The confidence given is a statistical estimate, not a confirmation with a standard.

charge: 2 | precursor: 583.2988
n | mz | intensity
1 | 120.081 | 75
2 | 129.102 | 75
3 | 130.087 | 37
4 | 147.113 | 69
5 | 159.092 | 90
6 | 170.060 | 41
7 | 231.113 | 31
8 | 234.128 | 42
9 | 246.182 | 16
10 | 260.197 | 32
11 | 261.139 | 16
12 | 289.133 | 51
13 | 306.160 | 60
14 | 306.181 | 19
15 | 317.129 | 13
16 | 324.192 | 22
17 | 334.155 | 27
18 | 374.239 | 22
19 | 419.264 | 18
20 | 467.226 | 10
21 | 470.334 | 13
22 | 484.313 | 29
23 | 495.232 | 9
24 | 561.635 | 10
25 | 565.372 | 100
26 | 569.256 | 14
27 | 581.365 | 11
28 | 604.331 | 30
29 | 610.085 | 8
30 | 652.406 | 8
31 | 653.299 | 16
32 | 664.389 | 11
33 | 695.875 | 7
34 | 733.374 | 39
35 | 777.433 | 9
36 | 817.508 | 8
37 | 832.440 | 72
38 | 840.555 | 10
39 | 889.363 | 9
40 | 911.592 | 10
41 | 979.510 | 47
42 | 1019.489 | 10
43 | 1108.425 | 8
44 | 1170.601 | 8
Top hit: WFVETEGAVK
Confidence in the match: 99%
Backbone bonds with an ion: 7 of 9
Source protein: Acetyl-CoA carboxylase 2 (ACACB, O00763)
Protein's organism: Homo sapiens
Precursor neutral mass: 1164.583 Da
Residues the ladder does not order: T5-E6, G7-A8
Interpreted peaks: 159.09 = immonium W, 120.08 = immonium F, 129.10 = y1-H2O, 832.44 = y8, 147.11 = y1, 306.16 = a2, 979.51 = y9, 733.37 = y7, 130.09 = y1-NH3, 604.33 = y6, 334.16 = b2, 374.24 = y4, 246.18 = y2, 1019.49 = b9

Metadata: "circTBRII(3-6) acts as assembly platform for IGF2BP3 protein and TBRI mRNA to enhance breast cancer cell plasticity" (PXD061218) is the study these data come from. Taxonomy: Homo sapiens. The sample: strain: MDA-MB-231; material: cell lysate; extract: RNA pull-down with biotinylated antisense probe, on-bead tryptic digest. The enzyme used for digestion was trypsin. Instrument: Orbitrap Exploris 480, HCD.